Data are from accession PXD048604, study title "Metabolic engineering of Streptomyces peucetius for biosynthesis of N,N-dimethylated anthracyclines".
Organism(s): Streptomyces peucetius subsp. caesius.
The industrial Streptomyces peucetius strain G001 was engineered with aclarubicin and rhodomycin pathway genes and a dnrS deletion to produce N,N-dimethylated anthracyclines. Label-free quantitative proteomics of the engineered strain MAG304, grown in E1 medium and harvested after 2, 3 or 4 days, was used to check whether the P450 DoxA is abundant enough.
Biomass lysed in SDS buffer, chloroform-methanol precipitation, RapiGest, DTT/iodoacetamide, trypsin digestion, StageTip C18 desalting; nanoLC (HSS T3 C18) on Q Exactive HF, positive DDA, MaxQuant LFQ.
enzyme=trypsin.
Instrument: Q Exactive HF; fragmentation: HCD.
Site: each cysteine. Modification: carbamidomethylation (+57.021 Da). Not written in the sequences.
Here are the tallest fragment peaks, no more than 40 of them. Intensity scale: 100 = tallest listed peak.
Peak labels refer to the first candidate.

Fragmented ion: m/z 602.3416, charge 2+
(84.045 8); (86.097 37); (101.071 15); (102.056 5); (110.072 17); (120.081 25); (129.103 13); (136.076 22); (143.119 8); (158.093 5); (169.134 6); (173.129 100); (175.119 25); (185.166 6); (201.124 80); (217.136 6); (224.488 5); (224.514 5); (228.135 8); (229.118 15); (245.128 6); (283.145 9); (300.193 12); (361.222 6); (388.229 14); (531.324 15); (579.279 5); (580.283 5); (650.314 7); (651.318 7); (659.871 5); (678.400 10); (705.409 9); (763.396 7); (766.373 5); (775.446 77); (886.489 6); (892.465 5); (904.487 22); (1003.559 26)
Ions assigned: y1 at 175.119; y3 at 361.222; y5 at 531.324; y6 at 678.400; y7 at 775.446; y7++ at 388.229; y8 at 904.487; y9 at 1003.559; b2 at 201.124; b3 at 300.193; y1-NH3 at 158.093; y8-H2O at 886.489; a2 at 173.129; int(PF-CO) at 217.136; int(VE) at 229.118; int(PF) at 245.128; imm. E-H2O at 84.045; imm. L/I at 86.097; imm. E at 102.056; imm. F at 120.081
First choice: TVVEPFGLSVR [0.99]
Modifications: none
Monoisotopic mass: 1202.6659 Da
Error: +2.3 ppm
Bonds covered: 7 of 10
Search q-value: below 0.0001
Order taken from the database: T1-V2, G7-L8, S9-V10